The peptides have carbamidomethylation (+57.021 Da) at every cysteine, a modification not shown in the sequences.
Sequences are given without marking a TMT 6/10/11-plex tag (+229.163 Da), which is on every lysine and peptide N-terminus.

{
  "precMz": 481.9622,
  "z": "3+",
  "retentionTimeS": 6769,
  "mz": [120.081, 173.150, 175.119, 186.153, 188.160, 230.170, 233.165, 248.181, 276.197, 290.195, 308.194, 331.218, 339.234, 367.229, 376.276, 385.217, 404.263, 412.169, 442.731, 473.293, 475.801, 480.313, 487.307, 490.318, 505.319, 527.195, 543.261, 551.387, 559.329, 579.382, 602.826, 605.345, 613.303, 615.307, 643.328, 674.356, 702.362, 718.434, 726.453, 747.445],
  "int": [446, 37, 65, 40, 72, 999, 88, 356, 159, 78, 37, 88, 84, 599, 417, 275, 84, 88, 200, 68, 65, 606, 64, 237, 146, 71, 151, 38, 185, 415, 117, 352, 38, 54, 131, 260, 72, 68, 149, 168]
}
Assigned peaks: y1 at 376.276, y2 at 490.318, y3 at 605.345, y4 at 718.434, b1 at 367.229, b2 at 480.313, b3 at 579.382, b3^2 at 290.195, b4 at 726.453, y2-17 at 473.293, a1 at 339.234, a3 at 551.387, Imm-F at 120.081, cleaved tag at 230.170
Ranking:
1. HLVFIDNK (firm, 99%)
Modified residues: only the fixed ones
Chemical formula: C62[13C]8H112N14[15N]2O16
Precursor mass error: -0.2 ppm
Share of listed intensity explained: 59%
Bond coverage: 7 of 7
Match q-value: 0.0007
Protein match: Golgi-associated kinase 1B (GASK1B, Q6UWH4)
Taxon: Homo sapiens

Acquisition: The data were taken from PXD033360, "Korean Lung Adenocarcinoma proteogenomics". Sample species: Homo sapiens. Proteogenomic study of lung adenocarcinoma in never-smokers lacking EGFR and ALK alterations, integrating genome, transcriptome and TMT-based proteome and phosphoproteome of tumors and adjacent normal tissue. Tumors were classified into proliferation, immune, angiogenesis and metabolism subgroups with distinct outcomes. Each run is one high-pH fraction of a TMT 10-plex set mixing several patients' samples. Conditions of this sample: material: lung tissue; clinical group: never-smoker lung adenocarcinoma without EGFR or ALK alteration; extract: tryptic peptides, high-pH reversed-phase fraction, global proteome; fraction: 12. Proteolysis: trypsin. Which instrument and fragmentation? Q Exactive and HCD.